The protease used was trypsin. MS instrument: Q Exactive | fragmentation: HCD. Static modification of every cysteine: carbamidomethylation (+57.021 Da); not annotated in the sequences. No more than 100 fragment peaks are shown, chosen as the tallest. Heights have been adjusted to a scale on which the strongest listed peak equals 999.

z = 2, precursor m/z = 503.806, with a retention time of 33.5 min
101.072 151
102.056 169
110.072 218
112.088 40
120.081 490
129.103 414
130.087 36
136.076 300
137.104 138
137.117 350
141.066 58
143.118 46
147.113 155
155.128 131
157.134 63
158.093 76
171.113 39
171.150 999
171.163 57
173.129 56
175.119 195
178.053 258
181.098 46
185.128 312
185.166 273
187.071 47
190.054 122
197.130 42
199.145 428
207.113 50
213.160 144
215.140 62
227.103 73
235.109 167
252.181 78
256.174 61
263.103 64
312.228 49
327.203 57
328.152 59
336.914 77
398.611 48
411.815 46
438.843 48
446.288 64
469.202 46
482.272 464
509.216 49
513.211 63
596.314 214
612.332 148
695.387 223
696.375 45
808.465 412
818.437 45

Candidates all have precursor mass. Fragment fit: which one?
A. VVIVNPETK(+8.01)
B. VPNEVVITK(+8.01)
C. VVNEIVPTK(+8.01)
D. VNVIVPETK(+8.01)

A, namely VVIVNPETK(+8.01). How many b and y ions does each candidate match? 8 for A, 3 for B, 4 for C and 3 for D.

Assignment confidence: almost certain, 99%
Matched peaks: 155.128 (y1 +K(+8.01)) | 256.174 (y2 +T) | 482.272 (y4 +PE) | 596.314 (y5 +N) | 695.387 (y6 +V) | 808.465 (y7 +I) | 199.145 (b2 +VV) | 312.228 (b3 +I) | 137.117 (y1-H2O) | 171.150 (a2) | 327.203 (int(IVN)) | 328.152 (int(PET)) | 102.056 (E immonium)